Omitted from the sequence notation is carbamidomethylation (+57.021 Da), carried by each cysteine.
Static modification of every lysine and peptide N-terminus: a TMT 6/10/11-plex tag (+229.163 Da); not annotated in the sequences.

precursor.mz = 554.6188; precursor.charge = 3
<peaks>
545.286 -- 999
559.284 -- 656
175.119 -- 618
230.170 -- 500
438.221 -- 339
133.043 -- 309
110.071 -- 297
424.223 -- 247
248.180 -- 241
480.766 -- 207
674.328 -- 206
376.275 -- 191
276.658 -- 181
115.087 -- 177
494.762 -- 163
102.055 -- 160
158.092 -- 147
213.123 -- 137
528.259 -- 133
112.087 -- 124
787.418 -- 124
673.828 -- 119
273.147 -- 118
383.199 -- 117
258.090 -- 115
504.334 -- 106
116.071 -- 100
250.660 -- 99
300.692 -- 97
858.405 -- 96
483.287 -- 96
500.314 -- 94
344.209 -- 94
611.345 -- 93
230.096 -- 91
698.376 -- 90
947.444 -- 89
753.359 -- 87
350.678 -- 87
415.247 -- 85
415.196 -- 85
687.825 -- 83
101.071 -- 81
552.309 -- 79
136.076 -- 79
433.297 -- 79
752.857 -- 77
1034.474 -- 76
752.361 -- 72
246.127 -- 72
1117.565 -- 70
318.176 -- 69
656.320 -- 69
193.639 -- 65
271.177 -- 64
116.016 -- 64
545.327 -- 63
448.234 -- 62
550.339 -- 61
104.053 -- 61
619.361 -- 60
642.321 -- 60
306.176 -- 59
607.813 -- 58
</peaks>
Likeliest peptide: RNQSCLEPCLR [confident]
Formula: C64[13C]4H117N22[15N]O21S2 | Mass error: +0.3 ppm | Cleavages seen: 10 of 10 | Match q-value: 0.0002 | Organism: Mus musculus | Residues the ladder does not order: none
Peak identities: 545.286 y4, 559.284 b7++, 175.119 y1, 230.170 tag ion, 438.221 b5++, 133.043 Imm-C(cam), 674.328 y5, 494.762 b6++, 102.055 Imm-E, 158.092 y1-NH3, 528.259 y4-NH3, 112.087 Imm-R-NH3, 787.418 y6, 273.147 y4++, 258.090 int. PC, 250.660 b2++, 858.405 b5-NH3, 483.287 b2-NH3, 500.314 b2, 611.345 b3-NH3, 230.096 int. PC-CO, 698.376 b4-NH3, 947.444 y7, 687.825 b9++, 101.071 Imm-Q, 1034.474 y8, 1117.565 b7, 656.320 y5-H2O, 193.639 b1++, 271.177 y2-NH3, 448.234 y3, 306.176 b3-NH3++, 607.813 b8++

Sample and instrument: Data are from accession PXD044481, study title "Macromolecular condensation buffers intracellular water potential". Material from Mus musculus was analysed. Sample details: material: primary lung fibroblasts; tmt channels: control, hypoosmotic, hyperosmotic, low temperature, high temperature (duplicates) mixed in one run. Digested with trypsin. Fragment spectra were generated by HCD and measured on Q Exactive.